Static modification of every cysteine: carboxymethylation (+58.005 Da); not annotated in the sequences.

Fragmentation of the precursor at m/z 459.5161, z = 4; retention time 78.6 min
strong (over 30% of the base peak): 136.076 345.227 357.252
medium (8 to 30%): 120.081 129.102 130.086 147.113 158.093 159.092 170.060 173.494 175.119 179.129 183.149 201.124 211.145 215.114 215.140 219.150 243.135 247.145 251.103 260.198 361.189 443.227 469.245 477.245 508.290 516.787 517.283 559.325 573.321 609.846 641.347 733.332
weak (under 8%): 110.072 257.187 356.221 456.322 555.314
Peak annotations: 147.11 is y1 | 260.20 is y2 | 357.25 is y3 | 179.13 is y3 2+ | 456.32 is y4 | 508.29 is y9 2+ | 243.14 is b2 | 356.22 is b3 | 555.31 is b5 | 516.79 is b9 2+ | 573.32 is b10 2+ | 129.10 is y1-H2O | 130.09 is y1-NH3 | 215.14 is a2 | 110.07 is imm(H) | 136.08 is imm(Y)
Sequence: IEIAQKHPDIYAVPIK
Confidence: very high, 99%
Modifications: none | Cleavages seen: 10 of 15 | Residues the ladder does not order: I1-E2, A4-Q5, K6-H7, P8-D9, Y11-A12

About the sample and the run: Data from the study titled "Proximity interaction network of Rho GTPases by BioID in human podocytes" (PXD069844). Species: Homo sapiens. Digested with trypsin. The spectra were recorded on Orbitrap Fusion.